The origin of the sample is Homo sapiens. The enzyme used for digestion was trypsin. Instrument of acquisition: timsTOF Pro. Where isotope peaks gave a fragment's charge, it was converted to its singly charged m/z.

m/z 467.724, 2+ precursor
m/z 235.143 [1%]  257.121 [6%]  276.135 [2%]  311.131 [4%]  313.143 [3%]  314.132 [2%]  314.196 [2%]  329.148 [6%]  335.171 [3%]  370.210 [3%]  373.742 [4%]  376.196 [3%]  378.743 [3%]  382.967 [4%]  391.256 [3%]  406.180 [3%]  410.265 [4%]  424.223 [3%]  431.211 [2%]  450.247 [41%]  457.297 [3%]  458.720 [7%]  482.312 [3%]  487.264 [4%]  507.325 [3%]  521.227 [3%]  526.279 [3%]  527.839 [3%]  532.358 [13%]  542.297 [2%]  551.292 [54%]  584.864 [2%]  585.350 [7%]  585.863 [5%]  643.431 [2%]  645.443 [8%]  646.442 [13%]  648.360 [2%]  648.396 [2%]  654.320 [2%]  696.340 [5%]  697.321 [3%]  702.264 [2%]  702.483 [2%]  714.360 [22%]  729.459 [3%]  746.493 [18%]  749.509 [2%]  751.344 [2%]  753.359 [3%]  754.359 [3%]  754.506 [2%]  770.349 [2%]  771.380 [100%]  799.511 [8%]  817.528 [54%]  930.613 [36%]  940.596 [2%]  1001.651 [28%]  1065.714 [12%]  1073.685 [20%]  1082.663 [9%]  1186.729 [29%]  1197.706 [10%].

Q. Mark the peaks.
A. 450.247 y4, 551.292 y5 +T, 714.360 y6 +Y, 771.380 y7 +G, 376.196 y3-NH3, 696.340 y6-H2O, 697.321 y6-NH3, 753.359 y7-H2O, 754.359 y7-NH3, 458.720 precursor-H2O(2+), 276.135 GAF internal

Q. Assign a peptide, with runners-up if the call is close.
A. YGYTGAFR
Confidence: secure